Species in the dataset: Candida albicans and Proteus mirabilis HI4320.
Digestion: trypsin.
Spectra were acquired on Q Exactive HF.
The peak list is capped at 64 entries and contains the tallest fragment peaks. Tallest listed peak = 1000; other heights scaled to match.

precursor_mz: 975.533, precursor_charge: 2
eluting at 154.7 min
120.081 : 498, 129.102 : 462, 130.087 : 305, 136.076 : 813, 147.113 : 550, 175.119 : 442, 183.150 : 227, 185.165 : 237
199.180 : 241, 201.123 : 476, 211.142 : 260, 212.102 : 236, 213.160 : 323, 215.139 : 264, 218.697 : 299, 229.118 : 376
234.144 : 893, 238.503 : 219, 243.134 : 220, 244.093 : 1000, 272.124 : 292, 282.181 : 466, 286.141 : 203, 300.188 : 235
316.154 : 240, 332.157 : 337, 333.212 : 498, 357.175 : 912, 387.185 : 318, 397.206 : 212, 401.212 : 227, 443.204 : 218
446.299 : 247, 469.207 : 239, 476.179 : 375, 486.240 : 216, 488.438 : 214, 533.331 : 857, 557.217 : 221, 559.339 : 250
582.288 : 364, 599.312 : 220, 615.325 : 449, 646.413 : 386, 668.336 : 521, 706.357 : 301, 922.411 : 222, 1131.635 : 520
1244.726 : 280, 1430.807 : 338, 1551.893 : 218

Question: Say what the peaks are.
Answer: y1 +K (147.113), y2 +S (234.144), y3 +V (333.212), y4 +I (446.299), y5 +S (533.331), y6 +L (646.413), y11 (1131.635), y12 +L (1244.726), y14 +SV (1430.807), b2 +ID (229.118), b3 +Q (357.175), y1-H2O (129.102), y1-NH3 (130.087), a2 (201.123), immonium Y (136.076)

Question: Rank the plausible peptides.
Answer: IDQYSVLGSNNLLSIVSK, 0.99

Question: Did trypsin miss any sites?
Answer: Zero.

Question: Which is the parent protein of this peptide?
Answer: Phage replication protein (EP0005, B4EV48, Proteus mirabilis), residues 169 to 186.

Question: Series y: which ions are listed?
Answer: y1, y2, y3, y4, y5, y6, y11, y12 and y14.